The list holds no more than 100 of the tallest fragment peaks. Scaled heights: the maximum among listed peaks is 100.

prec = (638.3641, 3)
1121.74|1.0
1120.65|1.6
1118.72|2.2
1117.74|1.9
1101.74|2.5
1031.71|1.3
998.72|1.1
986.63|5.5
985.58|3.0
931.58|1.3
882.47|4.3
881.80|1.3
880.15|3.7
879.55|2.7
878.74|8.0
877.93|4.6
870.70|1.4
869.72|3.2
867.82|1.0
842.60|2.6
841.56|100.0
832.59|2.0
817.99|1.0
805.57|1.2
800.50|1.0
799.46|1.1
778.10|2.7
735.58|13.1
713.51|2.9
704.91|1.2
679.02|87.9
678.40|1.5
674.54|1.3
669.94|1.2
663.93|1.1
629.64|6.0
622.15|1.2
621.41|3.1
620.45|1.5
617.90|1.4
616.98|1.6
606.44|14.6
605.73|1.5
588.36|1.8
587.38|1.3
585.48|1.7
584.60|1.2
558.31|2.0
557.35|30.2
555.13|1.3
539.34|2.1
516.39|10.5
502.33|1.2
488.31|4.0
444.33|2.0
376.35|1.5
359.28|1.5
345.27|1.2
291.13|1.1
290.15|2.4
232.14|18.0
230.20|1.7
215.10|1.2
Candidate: [TMT6plex]-EEVSK[TMT6plex]PLDIPDGR
Posterior probability: 99%
PTMs: a TMT 6/10/11-plex tag on the N-terminus and a TMT 6/10/11-plex tag on K5 | Elemental formula: C78[13C]8H143N19[15N]2O27 | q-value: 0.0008 | Protein: Glucocorticoid-induced transcript 1 protein (GLCCI1, Q86VQ1) | Position in protein: 318-330 | Species: Homo sapiens | Measured neutral mass: 1912.070 Da
Peak identities: 232.14 (y_2), 488.31 (b_2), 516.39 (b_5²⁺), 539.34 (y_5-H2O), 557.35 (y_5), 558.31 (y_5 13C), 621.41 (b_7²⁺), 679.02 (b_8²⁺), 713.51 (y_11²⁺), 735.58 (b_9²⁺), 778.10 (y_12²⁺), 832.59 (b_11-H2O²⁺), 841.56 (b_11²⁺), 882.47 (y_8)

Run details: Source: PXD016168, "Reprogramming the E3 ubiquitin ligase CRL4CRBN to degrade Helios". The sample comes from Homo sapiens. Enzyme used for proteolysis: trypsin. The fragmentation method was CID, and the measurements were made on Orbitrap Fusion Lumos. Fragment m/z values are accurate only to about 0.5.